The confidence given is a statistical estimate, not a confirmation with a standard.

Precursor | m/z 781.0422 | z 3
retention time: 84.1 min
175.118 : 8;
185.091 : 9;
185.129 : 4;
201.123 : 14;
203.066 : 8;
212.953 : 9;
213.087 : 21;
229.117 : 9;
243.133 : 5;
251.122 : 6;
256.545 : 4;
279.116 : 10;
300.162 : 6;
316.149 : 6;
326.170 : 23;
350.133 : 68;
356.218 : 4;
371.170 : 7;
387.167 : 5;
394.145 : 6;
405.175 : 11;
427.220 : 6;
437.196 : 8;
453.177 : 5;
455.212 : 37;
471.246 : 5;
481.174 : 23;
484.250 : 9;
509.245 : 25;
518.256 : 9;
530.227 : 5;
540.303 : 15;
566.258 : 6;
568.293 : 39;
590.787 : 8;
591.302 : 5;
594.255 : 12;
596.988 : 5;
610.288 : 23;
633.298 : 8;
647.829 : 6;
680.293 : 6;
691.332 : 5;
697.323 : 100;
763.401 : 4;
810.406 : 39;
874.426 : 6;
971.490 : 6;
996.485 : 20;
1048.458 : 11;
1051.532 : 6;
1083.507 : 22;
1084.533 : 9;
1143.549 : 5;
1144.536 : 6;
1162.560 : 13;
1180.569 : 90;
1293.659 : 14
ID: SDFMLPDLELPSWLSTGNYR (high, 99%)
PTMs: none
Molecular formula: C106H157N25O33S
Precursor mass error: -2.1 ppm
Backbone bonds with an ion: 13 of 19
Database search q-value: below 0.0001
Protein: Ganglioside GM2 activator (GM2A, E1BI28)
Taxon: Bos taurus
Observed mass: 2340.105 Da
Residues whose order the peaks leave open: S1-D2, P6-E9, G17-Y19
Fragment matches: [(175.118, "y1"), (509.245, "y4"), (610.288, "y5"), (697.323, "y6"), (810.406, "y7"), (996.485, "y8"), (1083.507, "y9"), (1180.569, "y10"), (590.787, "y10²⁺"), (1293.659, "y11"), (874.426, "y15²⁺"), (203.066, "b2"), (350.133, "b3"), (481.174, "b4"), (594.255, "b5"), (1048.458, "b9"), (680.293, "y6-NH3"), (1162.560, "y10-H2O"), (453.177, "a4"), (566.258, "a5"), (185.091, "internal-PS"), (201.123, "internal-LS"), (213.087, "internal-PD"), (229.117, "internal-DL"), (243.133, "internal-LE"), (251.122, "internal-FM-CO"), (279.116, "internal-FM"), (326.170, "internal-LPD"), (356.218, "internal-LEL"), (371.170, "internal-PSW"), (427.220, "internal-ELPS"), (455.212, "internal-PDLE"), (471.246, "internal-DLEL"), (484.250, "internal-LPSW"), (568.293, "internal-PDLEL")]

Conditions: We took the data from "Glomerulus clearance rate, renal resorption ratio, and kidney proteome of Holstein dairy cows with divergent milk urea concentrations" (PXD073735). Sampled organism(s): Bos taurus. enzyme=trypsin. Instrument | Q Exactive HF.